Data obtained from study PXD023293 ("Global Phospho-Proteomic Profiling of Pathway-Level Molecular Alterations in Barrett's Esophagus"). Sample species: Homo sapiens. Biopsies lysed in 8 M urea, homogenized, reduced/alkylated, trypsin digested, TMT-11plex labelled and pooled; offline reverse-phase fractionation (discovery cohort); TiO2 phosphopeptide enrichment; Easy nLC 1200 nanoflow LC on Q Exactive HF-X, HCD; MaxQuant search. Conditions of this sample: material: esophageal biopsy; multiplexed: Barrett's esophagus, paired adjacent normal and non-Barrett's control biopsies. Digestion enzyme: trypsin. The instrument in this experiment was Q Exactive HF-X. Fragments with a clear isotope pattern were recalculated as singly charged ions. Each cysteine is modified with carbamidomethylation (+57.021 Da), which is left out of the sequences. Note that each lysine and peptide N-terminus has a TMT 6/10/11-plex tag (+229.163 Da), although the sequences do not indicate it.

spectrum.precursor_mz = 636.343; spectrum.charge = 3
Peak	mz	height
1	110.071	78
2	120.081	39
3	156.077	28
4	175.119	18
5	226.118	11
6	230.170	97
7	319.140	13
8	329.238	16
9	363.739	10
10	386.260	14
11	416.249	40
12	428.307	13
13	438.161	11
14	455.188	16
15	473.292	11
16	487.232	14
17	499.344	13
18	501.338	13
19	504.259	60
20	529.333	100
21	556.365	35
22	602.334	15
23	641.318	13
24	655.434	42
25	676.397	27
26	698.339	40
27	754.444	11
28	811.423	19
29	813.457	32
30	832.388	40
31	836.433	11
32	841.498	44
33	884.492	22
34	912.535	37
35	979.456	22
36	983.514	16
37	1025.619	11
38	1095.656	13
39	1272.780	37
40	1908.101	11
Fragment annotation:
175.119  y1
504.259  y4
641.318  y5
698.339  y6
811.423  y7
416.249  b1
529.333  b2
754.444  b4
983.514  b6
487.232  y4-NH3
501.338  a2
455.188  int. PQND
110.071  imm H
230.170  intact tag
Suggested sequence: WLPQNDLLGHPMTR [very strong]
Calculated monoisotopic mass: 1906.0086 Da
Explained intensity: 48%
Backbone bonds with an ion: 9 of 13
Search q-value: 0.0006
Observed mass: 1906.007 Da